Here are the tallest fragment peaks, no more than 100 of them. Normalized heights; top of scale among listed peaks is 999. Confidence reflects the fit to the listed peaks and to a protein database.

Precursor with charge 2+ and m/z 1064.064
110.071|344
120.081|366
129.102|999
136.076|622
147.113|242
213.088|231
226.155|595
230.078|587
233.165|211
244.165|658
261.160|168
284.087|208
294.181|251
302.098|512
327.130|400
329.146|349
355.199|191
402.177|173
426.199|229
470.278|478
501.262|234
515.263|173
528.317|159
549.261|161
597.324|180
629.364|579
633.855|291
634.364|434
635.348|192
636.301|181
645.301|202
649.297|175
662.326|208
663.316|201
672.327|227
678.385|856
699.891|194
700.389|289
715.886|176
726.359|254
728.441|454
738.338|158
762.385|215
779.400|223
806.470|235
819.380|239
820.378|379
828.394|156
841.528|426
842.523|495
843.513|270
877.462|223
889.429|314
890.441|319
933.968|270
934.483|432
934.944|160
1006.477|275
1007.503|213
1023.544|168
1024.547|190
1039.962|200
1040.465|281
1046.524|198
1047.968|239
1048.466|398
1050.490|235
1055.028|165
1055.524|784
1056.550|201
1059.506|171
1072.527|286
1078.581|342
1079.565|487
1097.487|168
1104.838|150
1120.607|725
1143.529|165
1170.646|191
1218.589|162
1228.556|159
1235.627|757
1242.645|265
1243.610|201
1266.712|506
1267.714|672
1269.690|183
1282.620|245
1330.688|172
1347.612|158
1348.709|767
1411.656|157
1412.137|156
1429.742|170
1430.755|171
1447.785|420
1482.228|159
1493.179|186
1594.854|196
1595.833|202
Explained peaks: 147.113 y1 | 294.181 y2 | 678.385 y6 | 806.470 y7 | 1120.607 y10 | 1235.627 y11 | 1348.709 y12 | 1447.785 y13 | 1594.854 y14 | 933.968 y17++ | 261.160 b2 | 779.400 b7 | 1007.503 b9 | 129.102 y1-H2O | 1218.589 y11-NH3 | 1330.688 y12-H2O | 1429.742 y13-H2O | 1430.755 y13-NH3 | 715.886 y13-NH3++ | 515.263 b5-H2O | 662.326 b6-H2O | 663.316 b6-NH3 | 762.385 b7-NH3 | 1046.524 b10-H2O | 233.165 a2 | 355.199 int EKP | 120.081 imm. F
Interpretation: IFNGTFVIDGQEKPSSLFK
Confidence: confident, 99%
Modified residues: none | Matched intensity: 29% | Cleavages seen: 10 of 18 | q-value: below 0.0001 | Taxon: Cellulophaga lytica | Observed mass: 2126.113 Da

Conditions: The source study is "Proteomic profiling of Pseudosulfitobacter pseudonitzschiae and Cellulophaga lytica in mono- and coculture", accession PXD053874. The study's record names Cellulophaga lytica and Pseudosulfitobacter pseudonitzschiae. Sample conditions: material: cells from agar colonies; medium: RMAR agar (1.2% agar). The peptides result from digestion with trypsin. Instrument used: Orbitrap Exploris 480. Fragmentation used: HCD.